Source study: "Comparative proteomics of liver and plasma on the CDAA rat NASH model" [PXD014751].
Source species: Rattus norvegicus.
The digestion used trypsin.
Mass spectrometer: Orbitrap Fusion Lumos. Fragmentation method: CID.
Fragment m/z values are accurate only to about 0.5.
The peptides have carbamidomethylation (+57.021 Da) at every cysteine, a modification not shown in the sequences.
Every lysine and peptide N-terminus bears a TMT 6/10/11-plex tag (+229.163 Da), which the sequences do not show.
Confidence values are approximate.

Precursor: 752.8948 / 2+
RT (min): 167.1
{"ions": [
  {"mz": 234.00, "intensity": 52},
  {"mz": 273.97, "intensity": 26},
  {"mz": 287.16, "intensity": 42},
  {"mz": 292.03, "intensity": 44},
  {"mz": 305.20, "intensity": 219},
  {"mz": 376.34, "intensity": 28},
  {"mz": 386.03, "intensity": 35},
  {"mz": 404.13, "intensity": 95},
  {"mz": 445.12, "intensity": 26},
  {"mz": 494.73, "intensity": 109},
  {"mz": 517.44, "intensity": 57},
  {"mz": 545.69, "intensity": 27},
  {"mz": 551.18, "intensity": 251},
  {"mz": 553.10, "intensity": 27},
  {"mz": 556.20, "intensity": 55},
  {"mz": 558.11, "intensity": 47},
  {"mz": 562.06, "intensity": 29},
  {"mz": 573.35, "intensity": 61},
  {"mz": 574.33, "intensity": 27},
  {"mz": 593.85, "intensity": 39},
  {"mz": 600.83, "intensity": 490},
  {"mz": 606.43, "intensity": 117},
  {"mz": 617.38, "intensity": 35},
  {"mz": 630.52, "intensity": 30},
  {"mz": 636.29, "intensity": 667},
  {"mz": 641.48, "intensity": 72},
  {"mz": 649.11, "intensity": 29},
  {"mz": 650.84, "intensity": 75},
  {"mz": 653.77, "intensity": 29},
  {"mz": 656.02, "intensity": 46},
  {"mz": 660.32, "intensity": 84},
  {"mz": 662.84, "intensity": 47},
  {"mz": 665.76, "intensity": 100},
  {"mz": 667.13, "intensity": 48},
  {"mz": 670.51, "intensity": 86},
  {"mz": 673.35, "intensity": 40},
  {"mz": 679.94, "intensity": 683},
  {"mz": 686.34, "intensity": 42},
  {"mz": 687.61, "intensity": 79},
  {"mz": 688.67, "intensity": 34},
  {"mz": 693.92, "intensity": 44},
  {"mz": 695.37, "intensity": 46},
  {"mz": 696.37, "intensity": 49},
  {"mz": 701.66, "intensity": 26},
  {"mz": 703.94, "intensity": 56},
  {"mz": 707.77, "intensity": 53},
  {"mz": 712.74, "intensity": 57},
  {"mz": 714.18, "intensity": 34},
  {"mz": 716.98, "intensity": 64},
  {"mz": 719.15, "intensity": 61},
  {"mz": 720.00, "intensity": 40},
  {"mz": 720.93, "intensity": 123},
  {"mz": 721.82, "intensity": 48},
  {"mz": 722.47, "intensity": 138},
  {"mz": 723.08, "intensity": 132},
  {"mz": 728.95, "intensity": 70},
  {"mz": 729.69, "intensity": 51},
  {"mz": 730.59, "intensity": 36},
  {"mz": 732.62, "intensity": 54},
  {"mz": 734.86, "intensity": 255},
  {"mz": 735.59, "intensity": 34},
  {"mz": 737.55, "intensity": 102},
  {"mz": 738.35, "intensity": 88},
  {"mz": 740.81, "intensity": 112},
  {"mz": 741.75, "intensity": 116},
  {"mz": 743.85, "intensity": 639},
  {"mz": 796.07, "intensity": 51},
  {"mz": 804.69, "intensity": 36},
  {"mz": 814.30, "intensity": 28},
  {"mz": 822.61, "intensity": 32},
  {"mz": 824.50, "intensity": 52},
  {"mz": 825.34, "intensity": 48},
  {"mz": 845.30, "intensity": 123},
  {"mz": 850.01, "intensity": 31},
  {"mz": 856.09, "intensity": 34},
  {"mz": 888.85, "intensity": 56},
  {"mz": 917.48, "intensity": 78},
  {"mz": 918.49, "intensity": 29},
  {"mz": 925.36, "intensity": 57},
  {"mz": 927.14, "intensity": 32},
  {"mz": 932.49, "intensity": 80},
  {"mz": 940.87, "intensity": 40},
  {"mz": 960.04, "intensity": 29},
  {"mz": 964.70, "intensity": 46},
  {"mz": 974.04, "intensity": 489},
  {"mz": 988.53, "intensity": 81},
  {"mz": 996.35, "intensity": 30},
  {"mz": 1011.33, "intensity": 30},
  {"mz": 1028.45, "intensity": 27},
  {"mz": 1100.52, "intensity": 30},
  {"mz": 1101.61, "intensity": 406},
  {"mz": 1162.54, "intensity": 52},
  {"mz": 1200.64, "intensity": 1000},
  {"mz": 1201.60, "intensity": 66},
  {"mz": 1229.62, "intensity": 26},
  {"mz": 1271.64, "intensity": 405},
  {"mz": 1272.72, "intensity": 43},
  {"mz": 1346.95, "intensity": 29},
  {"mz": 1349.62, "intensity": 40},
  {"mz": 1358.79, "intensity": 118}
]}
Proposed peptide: LTESPCALVASQ
Confidence: secure, 99%
Not ruled out: none
Formula: C61[13C]4H110N15[15N]O22S
Calculated mass: 1503.7806 Da
Share of listed intensity explained: 36%
Backbone bonds with an ion: 9 of 11
Organism: Rattus norvegicus
Observed mass: 1503.775 Da
Residues the ladder does not order: T2-E3, P5-C6
Peak labels: 234.00 is y2, 305.20 is y3, 404.13 is y4, 517.44 is y5, 845.30 is y8, 932.49 is y9, 1162.54 is y11, 573.35 is b3, 660.32 is b4, 917.48 is b6, 988.53 is b7, 1101.61 is b8, 1200.64 is b9, 1271.64 is b10, 1358.79 is b11, 287.16 is y3-H2O, 743.85 is parent-H2O++, 574.33 is b3 iso1, 918.49 is b6 iso1, 1201.60 is b9 iso1, 1272.72 is b10 iso1